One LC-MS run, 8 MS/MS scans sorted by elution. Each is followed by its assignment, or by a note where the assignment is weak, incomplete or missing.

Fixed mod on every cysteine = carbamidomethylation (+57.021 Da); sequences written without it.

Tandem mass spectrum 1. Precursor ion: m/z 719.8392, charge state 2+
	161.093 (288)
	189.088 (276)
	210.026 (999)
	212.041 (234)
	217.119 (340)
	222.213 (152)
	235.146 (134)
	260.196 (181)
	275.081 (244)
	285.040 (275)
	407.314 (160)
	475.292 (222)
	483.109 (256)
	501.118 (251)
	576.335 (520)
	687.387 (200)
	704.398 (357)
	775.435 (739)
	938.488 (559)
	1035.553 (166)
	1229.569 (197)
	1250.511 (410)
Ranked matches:
1. NCEPGEKPNPVPT: favoured, 70%
2. other: outside chance, 30%
Ions assigned:
mz,ion
217.119,y2
275.081,b2
938.488,y9
1035.553,y10

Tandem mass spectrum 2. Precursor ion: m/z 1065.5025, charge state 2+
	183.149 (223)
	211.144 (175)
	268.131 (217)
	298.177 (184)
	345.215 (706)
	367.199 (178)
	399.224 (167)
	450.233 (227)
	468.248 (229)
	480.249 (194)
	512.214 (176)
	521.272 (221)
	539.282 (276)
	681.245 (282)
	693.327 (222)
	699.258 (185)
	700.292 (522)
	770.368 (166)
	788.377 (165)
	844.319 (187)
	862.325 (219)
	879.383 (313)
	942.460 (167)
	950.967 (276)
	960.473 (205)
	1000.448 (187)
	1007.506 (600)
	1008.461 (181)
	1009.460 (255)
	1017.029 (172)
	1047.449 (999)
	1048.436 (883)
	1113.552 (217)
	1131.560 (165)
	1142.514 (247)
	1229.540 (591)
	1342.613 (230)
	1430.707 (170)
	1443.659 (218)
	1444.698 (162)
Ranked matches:
1. IPSTSNSTLSSQQVSTS(ph)PTK: probable, 95%
Modifications: phosphorylation on S17; Elemental formula: C84H145N24O38P; Precursor error: +0.7 ppm; Explained intensity: 40%
Ions assigned:
mz,ion
183.149,a2
211.144,b2
298.177,b3
345.215,y3
399.224,b4
468.248,b5-18
512.214,y4
700.292,y6
770.368,b8-18
788.377,b8
1000.448,y19-17^2
1131.560,y11-98
1142.514,y10
1229.540,y11
1342.613,y12
1430.707,b14
1443.659,y13

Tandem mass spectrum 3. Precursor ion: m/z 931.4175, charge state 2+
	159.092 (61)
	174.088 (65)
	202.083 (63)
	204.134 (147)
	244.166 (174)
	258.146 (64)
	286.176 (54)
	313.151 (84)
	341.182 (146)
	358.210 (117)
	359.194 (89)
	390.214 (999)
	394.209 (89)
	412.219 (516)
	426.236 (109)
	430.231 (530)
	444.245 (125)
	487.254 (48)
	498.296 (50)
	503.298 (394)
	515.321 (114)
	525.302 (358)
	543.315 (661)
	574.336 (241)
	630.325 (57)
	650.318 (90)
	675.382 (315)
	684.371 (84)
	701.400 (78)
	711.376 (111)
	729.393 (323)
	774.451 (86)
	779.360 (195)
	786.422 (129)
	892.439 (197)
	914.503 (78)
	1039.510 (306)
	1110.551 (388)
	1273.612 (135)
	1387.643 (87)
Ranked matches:
1. NSN(deam)GTNYAFIEYENPK: probable, 85%
2. other: outside chance, 15%
Modifications: deamidation on N3; Elemental formula: C82H116N20O30; Precursor error: +2.1 ppm; Explained intensity: 25%
Ions assigned:
mz,ion
174.088,a2
202.083,b2
244.166,y2
341.182,y3-17
358.210,y3
487.254,y4
650.318,y5
779.360,y6
892.439,y7
1039.510,y8
1110.551,y9
1273.612,y10
1387.643,y11

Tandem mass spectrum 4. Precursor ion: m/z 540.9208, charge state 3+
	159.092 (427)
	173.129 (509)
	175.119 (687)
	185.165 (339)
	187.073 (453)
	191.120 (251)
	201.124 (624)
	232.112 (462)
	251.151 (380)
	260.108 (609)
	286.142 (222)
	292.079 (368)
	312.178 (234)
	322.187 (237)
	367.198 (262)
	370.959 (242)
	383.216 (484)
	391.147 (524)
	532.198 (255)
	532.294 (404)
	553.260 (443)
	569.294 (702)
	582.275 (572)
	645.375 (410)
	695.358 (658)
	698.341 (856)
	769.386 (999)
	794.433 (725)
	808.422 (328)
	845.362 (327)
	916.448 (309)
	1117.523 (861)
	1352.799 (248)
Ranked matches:
1. MCVISNFAEWAHR: secure, 99%
Modifications: only the fixed ones; Elemental formula: C71H105N21O19S2; Precursor error: +4.2 ppm; Explained intensity: 56%
Ions assigned:
mz,ion
159.092,immonium W
173.129,int IS-28
175.119,y1
201.124,int IS
232.112,int CV-28
260.108,int CV
292.079,b2
312.178,y2
383.216,y3
391.147,b3
569.294,y4
698.341,y5
769.386,y6
916.448,y7
1117.523,y9

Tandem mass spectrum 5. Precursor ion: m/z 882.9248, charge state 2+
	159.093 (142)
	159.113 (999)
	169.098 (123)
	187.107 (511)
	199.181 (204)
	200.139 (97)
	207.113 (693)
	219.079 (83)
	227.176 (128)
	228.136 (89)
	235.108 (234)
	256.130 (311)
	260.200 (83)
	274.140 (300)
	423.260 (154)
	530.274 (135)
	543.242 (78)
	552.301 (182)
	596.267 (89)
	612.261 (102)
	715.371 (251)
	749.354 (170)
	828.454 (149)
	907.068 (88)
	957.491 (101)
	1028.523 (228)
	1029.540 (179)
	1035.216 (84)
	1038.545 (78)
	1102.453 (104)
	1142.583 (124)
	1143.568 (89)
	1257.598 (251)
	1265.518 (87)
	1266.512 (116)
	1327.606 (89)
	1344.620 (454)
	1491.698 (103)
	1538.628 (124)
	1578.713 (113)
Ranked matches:
1. SVSFSNN(deam)AELYEYIK: uncertain, 60%
2. SVSFSN(deam)NAELYEYIK: outside chance, 35%
Localization is not certain.
Ions assigned under the best match:
mz,ion
159.113,a2
169.098,b2-18
187.107,b2
207.113,int SF-28
235.108,int SF
256.130,b3-18
260.200,y2
274.140,b3
423.260,y3
552.301,y4
715.371,y5
828.454,y6
957.491,y7
1028.523,y8
1143.568,y9
1257.598,y10
1327.606,y11-17
1344.620,y11
1491.698,y12
1578.713,y13

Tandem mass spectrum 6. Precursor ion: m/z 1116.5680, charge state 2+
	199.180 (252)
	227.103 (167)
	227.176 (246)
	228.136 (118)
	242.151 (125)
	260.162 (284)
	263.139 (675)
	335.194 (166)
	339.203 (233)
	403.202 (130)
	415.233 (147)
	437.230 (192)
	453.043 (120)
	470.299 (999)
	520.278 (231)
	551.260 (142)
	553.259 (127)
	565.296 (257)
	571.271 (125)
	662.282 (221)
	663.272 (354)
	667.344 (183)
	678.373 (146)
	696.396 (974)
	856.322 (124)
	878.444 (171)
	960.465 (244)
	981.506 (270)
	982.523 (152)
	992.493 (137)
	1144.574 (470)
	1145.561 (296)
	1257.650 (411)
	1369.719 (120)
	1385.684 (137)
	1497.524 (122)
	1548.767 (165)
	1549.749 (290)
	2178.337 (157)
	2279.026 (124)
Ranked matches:
1. ILSPDGTYQLYSNIFNATSK: probable, 90%
Modifications: none; Elemental formula: C101H154N24O33; Precursor error: +4.7 ppm; Explained intensity: 30%
Ions assigned:
mz,ion
199.180,a2
227.176,b2
335.194,y3
520.278,y5
565.296,b6-18
662.282,int PDGTYQ
667.344,y6
981.506,y9
1144.574,y10
1257.650,y11
1385.684,y12
1548.767,y13

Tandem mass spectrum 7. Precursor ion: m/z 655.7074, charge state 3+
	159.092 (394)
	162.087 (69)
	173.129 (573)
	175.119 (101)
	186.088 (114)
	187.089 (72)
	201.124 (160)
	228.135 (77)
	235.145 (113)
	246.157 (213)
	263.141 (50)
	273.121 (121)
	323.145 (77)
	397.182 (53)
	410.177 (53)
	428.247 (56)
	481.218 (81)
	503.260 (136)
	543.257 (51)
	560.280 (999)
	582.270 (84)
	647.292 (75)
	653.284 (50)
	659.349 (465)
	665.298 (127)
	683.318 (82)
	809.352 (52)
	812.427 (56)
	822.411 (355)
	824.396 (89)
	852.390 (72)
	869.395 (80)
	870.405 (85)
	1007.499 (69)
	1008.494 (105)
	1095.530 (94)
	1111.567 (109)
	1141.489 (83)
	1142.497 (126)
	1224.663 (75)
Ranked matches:
1. TVSILNLLGELHEAQSLK: uncertain, 60%
2. other: uncertain, 40%
Ions assigned:
mz,ion
173.129,a2
201.124,b2
812.427,y7
1111.567,y10
1224.663,y11

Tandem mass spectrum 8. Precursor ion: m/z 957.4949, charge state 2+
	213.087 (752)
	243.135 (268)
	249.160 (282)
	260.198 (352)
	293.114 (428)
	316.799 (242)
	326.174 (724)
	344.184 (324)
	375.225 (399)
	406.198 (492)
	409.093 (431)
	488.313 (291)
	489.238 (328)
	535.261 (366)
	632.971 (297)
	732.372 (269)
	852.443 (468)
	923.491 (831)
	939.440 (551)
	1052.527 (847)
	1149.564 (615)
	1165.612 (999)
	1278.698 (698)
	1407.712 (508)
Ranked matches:
1. ETLYELIEASNYLDIK: secure, 99%
Modifications: none; Elemental formula: C87H136N18O30; Precursor error: +4.3 ppm; Explained intensity: 75%
Ions assigned:
mz,ion
213.087,b2-18
243.135,int EL
260.198,y2
293.114,int YE
326.174,b3-18
344.184,b3
375.225,y3
406.198,int LYE
488.313,y4
489.238,b4-18
852.443,y7
923.491,y8
1052.527,y9
1149.564,b10
1165.612,y10
1278.698,y11

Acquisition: Experimental condition: organism: Plasmodium falciparum; strain: NF54; extract: streptavidin pull-down of biotinylated proteins; method: nanoLC-MS/MS Orbitrap Exploris 480 DDA positive mode. Cleaved with trypsin. Fragmentation | HCD.